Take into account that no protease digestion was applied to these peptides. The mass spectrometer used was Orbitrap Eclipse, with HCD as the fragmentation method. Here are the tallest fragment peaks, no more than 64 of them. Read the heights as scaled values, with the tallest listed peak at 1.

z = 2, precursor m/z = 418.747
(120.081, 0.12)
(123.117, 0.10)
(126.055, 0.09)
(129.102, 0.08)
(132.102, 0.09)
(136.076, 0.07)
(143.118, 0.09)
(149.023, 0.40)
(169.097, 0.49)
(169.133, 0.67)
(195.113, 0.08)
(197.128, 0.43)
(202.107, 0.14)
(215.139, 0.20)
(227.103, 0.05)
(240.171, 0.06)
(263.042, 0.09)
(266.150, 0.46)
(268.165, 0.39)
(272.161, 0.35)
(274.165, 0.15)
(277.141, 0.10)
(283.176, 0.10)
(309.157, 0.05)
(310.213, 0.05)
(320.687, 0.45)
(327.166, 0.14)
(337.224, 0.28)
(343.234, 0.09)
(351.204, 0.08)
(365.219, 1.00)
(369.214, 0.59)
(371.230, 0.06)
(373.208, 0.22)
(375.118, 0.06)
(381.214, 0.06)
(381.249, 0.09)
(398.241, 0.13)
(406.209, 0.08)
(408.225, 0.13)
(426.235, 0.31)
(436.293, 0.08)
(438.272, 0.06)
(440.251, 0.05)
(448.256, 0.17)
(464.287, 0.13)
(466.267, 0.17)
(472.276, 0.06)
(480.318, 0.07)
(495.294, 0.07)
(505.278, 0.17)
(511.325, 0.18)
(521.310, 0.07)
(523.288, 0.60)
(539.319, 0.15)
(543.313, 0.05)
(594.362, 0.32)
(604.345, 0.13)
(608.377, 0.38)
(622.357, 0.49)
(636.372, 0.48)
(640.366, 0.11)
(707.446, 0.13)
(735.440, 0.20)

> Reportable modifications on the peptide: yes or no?
No, there is none to report.

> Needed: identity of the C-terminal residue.
Proline (P)

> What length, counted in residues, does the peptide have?
Residues: 9.

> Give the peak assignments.
197.128 b2-H2O, 215.139 b2, 268.165 LPG internal, 272.161 y3, 351.204 b4-H2O, 365.219 LPGP internal, 369.214 b4, 371.230 y4, 408.225 PGPVG internal, 438.272 a5, 448.256 b5-H2O, 466.267 b5, 594.362 a7, 604.345 b7-H2O, 622.357 b7, 735.440 y8

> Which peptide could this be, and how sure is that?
{"TLPGPVGVP": "98%"}

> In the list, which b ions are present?
b2, b4, b5 and b7.

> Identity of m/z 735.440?
m/z: 735.440 | Ion: y8 | Description: the last 8 residues (LPGPVGVP), charge 1+

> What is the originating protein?
Collagen alpha-2(IV) chain (COL4A2, P08572), residues 1236 to 1244.